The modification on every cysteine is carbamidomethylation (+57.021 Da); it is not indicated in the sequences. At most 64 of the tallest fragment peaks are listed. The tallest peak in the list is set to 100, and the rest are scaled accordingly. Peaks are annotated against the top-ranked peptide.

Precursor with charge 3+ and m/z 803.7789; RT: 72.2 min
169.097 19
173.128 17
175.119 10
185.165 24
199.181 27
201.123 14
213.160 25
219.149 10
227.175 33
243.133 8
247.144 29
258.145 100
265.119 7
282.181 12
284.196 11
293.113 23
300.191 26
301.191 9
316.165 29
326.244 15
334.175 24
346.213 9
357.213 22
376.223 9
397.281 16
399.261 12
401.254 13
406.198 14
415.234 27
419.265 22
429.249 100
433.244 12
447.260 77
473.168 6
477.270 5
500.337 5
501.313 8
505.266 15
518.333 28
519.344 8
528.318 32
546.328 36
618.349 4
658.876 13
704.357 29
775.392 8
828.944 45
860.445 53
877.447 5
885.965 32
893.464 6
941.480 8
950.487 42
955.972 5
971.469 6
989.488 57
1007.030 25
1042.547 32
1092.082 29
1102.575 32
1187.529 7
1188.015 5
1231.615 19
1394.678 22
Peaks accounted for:
175.119,y1
658.876,y12++
828.944,y15++
885.965,y16++
950.487,y17++
1007.030,y18++
1042.547,y19++
1092.082,y20++
227.175,b2
326.244,b3
397.281,b4
877.447,y16-NH3++
941.480,y17-H2O++
199.181,a2
284.196,int(IVA)
Peptide candidates:
1. IIVAIENPQDVVAISARPYGQR, fairly confident
Formula: C107H177N31O32; Calculated monoisotopic mass: 2408.3176 Da; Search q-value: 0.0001
Another precursor seems to contribute: VLYEIEGVSEELAR, 2+, precursor 803.92. Ions: b2 213.160, b3 376.223, b4 505.266, b5 618.349, y6 704.357, y8 860.445, y9 989.488, y10 1102.575, y11 1231.615, y12 1394.678

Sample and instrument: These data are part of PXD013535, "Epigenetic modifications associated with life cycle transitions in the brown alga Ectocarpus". The specimen is from Ectocarpus siliculosus. Sample details: strain: Ec32; material: histones from isolated nuclei; extract: acid-extracted histones, SDS-PAGE gel band, protease digest. The proteins had been digested by trypsin. Fragmentation was carried out by HCD, with Q Exactive HF-X as the instrument.